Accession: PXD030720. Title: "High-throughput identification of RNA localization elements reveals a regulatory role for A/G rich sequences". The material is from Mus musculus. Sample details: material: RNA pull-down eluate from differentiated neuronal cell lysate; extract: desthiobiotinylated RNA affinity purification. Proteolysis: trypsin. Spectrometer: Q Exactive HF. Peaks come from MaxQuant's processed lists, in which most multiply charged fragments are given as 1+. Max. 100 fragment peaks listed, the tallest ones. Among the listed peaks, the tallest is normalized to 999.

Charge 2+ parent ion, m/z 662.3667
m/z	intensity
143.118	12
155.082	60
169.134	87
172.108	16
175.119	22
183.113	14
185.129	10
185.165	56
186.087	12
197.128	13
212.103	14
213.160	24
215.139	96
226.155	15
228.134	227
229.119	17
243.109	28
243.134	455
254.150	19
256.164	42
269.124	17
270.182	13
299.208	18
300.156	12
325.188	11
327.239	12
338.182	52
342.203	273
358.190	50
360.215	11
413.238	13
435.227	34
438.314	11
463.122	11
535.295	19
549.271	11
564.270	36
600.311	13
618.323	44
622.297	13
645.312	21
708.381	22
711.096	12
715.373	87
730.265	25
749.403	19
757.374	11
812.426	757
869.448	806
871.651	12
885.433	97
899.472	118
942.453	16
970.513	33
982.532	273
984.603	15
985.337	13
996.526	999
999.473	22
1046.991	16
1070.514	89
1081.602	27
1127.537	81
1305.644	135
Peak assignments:
175.119 → y1
215.139 → a2
243.134 → b2
342.203 → b3
435.227 → y7²⁺
869.448 → y7
899.472 → b8
982.532 → y8
1081.602 → y9
Possible identities:
- EIVLTVEDLHR	uncertain